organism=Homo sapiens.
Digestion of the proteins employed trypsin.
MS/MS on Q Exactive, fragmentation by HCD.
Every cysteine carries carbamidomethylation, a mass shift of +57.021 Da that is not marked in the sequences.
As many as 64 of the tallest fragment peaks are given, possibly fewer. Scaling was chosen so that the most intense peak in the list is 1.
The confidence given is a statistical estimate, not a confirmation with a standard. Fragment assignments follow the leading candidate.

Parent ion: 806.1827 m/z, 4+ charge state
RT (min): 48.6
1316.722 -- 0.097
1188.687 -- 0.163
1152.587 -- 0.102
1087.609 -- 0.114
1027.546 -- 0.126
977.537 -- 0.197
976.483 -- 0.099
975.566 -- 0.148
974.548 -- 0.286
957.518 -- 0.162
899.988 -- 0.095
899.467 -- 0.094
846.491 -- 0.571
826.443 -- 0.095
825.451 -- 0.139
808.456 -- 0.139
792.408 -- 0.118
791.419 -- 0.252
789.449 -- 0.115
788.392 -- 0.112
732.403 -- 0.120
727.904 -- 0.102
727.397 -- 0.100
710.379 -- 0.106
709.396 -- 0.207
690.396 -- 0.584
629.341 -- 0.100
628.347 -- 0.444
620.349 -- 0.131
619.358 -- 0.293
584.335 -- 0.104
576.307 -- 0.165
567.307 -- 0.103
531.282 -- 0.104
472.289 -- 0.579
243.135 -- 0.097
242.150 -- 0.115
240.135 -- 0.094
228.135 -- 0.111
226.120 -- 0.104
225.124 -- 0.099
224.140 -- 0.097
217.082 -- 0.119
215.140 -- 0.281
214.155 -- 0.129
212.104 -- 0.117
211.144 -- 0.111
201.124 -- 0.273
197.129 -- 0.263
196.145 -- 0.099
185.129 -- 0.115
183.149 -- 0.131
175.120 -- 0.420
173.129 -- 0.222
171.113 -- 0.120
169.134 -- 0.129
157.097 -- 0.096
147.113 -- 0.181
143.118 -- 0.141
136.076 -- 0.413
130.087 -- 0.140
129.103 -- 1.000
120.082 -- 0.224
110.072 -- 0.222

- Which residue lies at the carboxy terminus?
  Arginine (R)

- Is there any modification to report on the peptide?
  No.

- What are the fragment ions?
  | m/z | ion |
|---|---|
| 110.07 | imm. H |
| 120.08 | imm. F |
| 129.10 | int VG-CO |
| 143.12 | int VA-CO |
| 157.10 | int VG |
| 171.11 | int VA |
| 173.13 | int IS-CO |
| 175.12 | y1 |
| 183.15 | int PI-CO |
| 197.13 | int TL-H2O |
| 201.12 | int IS |
| 211.14 | int PI |
| 214.16 | a2 |
| 215.14 | int TL |
| 217.08 | int TD |
| 224.14 | b2-H2O |
| 225.12 | b2-NH3 |
| 228.14 | y4-NH3(2+) |
| 242.15 | b2 |
| 472.29 | y4 |
| 576.31 | b10-H2O(2+) |
| 619.36 | y5 |
| 690.40 | y6 |
| 709.40 | b6-NH3 |
| 727.40 | y13(2+) |
| 727.90 | y13(2+)+i |
| 789.45 | y7 |
| 808.46 | b7-NH3 |
| 846.49 | y8 |
| 899.47 | y16(2+) |
| 957.52 | y9-NH3 |
| 974.55 | y9 |
| 977.54 | y18(2+) |
| 1087.61 | y10 |
| 1152.59 | b10-NH3 |
| 1188.69 | y11 |
| 1316.72 | y12 |

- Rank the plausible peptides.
  QIKINEVQTDVGVDTKHQTLQGVAFPISR - 90%

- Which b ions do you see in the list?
  b2.

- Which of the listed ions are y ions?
  y1, y4, y5, y6, y7, y8, y9, y10, y11, y12, y13, y16 and y18.